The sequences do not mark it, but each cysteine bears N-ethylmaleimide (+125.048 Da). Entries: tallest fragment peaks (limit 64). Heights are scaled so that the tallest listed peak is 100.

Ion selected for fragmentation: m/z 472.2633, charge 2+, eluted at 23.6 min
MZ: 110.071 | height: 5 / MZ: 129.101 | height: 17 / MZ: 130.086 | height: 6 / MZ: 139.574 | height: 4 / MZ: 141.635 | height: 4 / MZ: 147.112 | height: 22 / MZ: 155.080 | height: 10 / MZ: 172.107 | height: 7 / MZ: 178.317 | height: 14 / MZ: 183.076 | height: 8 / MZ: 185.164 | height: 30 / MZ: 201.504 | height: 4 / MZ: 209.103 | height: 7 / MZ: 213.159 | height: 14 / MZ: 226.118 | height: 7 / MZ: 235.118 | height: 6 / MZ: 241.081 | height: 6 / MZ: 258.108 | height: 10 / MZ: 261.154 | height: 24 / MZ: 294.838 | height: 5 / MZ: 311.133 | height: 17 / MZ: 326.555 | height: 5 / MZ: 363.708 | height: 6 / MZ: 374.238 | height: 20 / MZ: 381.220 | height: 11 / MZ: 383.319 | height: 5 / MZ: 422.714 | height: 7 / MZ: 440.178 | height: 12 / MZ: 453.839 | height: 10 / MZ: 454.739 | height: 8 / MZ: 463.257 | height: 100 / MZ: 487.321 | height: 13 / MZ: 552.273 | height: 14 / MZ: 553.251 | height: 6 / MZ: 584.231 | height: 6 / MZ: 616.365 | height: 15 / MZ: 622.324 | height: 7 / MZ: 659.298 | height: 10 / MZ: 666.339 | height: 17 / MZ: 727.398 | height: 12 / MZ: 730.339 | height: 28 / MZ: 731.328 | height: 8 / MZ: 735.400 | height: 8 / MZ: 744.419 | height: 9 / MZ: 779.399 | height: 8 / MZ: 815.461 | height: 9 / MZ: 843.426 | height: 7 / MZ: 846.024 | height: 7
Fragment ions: y1 = 147.11; y2 = 261.15; y3 = 374.24; y4 = 487.32; y5 = 616.37; y6 = 744.42; y7 = 815.46; y1-H2O = 129.10; y1-NH3 = 130.09; y6-NH3 = 727.40; y6-H2O^2 = 363.71; b2-NH3 = 183.08; b3-NH3 = 311.13; b4-NH3 = 440.18; b5-H2O = 552.27; b6-NH3 = 666.34; b7-H2O = 779.40; a2 = 172.11; parent-H2O^2 = 463.26; int QE = 258.11
Best match: QAQELINK (prob. 0.99)
Modified residues: none; Chemical formula: C40H70N12O14; Calculated monoisotopic mass: 942.5134 Da; Peptide ends: one end was not made by the enzyme

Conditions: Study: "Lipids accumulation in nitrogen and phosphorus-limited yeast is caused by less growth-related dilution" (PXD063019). The study's record names Yarrowia lipolytica and Rhodotorula toruloides. Experimental condition: strain: IFO0880; material: cells; method: label-free data-dependent acquisition, Orbitrap Fusion Lumos. Digestion enzyme: trypsin. These are HCD spectra.